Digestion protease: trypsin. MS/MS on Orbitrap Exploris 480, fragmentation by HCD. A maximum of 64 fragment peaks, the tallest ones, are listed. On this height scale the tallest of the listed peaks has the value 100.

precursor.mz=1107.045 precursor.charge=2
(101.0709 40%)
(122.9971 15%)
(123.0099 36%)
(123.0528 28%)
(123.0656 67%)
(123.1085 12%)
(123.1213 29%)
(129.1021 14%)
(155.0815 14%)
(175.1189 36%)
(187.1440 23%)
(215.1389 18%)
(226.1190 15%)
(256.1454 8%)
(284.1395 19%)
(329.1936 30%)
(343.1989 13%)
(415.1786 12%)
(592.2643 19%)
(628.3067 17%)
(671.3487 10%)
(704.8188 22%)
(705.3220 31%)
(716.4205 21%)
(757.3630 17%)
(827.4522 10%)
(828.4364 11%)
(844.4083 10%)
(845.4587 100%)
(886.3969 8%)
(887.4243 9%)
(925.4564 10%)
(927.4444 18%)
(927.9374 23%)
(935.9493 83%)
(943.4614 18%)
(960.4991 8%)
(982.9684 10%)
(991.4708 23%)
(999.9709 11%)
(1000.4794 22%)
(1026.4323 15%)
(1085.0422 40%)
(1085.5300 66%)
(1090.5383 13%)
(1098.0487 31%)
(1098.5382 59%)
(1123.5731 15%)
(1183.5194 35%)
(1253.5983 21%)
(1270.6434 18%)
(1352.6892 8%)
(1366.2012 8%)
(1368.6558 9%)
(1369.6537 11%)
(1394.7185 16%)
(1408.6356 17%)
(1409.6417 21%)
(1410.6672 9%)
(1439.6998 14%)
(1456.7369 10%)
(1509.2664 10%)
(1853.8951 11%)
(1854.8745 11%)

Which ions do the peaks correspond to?
imm Q at 101.0709, y1 at 175.1189, a2 at 187.1440, b2 at 215.1389, int QP at 226.1190, int PW-CO at 256.1454, int PW at 284.1395, b3 at 343.1989, int PWM at 415.1786, y7 at 716.4205, b6 at 757.3630, y8-H2O at 827.4522, y8-NH3 at 828.4364, b7 at 844.4083, y8 at 845.4587, y15^2 at 887.4243, b8-H2O at 925.4564, y16-NH3^2 at 927.4444, y16^2 at 935.9493, b8 at 943.4614, y9 at 960.4991, y17-NH3^2 at 991.4708, y17^2 at 999.9709, y17^2 M+1 at 1000.4794, b9 at 1090.5383, p-H2O^2 at 1098.0487, p-NH3^2 at 1098.5382, b10 at 1253.5983, b11 at 1368.6558, b11 M+1 at 1369.6537, y13-NH3 at 1439.6998, y13 at 1456.7369, y16-NH3 at 1853.8951

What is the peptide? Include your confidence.
TLQPWMSVFYDETGAVGRR (99%)

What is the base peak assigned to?
The peak at m/z 845.4587 belongs to y8, i.e. the last 8 residues (ETGAVGRR), charge 1+.

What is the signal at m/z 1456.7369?
Assignment for m/z 1456.7369: y13, i.e. the last 13 residues (SVFYDETGAVGRR), charge 1+.